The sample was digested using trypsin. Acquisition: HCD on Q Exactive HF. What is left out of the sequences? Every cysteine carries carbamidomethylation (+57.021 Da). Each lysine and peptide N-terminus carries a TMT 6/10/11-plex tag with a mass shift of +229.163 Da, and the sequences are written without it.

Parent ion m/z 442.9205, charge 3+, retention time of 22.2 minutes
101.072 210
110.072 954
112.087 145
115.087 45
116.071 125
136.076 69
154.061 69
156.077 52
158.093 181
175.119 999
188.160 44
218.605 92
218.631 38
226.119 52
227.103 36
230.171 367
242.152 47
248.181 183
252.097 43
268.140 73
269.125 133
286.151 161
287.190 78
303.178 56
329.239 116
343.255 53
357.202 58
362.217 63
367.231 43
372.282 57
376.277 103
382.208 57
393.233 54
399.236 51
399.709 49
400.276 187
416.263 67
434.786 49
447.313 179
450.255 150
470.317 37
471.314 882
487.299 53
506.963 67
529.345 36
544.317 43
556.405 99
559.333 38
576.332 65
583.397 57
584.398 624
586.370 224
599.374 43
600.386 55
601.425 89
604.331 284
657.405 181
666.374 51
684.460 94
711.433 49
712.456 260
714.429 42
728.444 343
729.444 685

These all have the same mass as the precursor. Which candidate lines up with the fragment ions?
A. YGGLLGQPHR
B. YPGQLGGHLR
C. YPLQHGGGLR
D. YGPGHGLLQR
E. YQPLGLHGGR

D: YGPGHGLLQR. Matched b and y ions stand at 3 for A, 2 for B, 2 for C, 10 for D and 2 for E.

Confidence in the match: 0.99
Peaks accounted for:
101.072 imm Q
110.072 imm H
112.087 imm R-NH3
136.076 imm Y
158.093 y1-NH3
175.119 y1
230.171 whole tag
286.151 y2-NH3
303.178 y2
362.217 y6^2+
393.233 b1
399.236 y3-NH3
399.709 b6^2+
416.263 y3
450.255 b2
529.345 y4
576.332 a4
586.370 y5
604.331 b4